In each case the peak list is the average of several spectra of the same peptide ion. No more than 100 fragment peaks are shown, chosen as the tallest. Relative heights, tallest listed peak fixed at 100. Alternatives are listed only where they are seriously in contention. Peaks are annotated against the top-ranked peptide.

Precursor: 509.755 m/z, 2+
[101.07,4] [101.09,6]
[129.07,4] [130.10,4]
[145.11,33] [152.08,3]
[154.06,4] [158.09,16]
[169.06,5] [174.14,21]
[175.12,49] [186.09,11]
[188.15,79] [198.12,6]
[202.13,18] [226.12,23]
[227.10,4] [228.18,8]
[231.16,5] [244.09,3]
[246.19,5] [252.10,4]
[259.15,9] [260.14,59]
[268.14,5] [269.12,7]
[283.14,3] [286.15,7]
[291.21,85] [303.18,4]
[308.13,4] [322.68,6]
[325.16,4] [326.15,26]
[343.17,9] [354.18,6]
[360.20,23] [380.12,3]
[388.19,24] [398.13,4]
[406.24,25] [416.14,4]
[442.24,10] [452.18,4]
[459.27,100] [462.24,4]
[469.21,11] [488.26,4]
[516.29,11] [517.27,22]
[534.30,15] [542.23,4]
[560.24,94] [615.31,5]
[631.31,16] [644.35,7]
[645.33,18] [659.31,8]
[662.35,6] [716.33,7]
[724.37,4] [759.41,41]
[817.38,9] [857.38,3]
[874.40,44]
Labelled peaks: 175.12 y1 +R, 303.18 y2 +Q, 360.20 y3 +G, 459.27 y4 +V, 631.31 y6 +GD, 817.38 y8 +GE, 202.13 b1 +(+144.10)-G, 259.15 b2 +G, 388.19 b3 +E, 560.24 b5 +GD, 659.31 b6 +V, 716.33 b7 +G, 158.09 y1-17, 286.15 y2-17, 343.17 y3-17, 442.24 y4-17, 542.23 b5-18, 174.14 a1, 231.16 a2, 186.09 int(GQ), 244.09 int(GEG), 101.07 Q immonium, 145.11 whole tag
Peptide call: (+144.10)-GGEGDVGQR
Estimated probability: 0.99
Could also be: none
Formula: C37[13C]3H67N14[15N]O16
Share of listed intensity explained: 45%
Bonds covered: 7 of 8
Protein match: Alpha-glucan water dikinase 1, chloroplastic (GWD1, Q9SAC6)
Location: 597-605
Organism: Arabidopsis thaliana
Residues whose order the peaks leave open: G4-D5

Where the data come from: Organism: Arabidopsis thaliana. Fragmentation: HCD.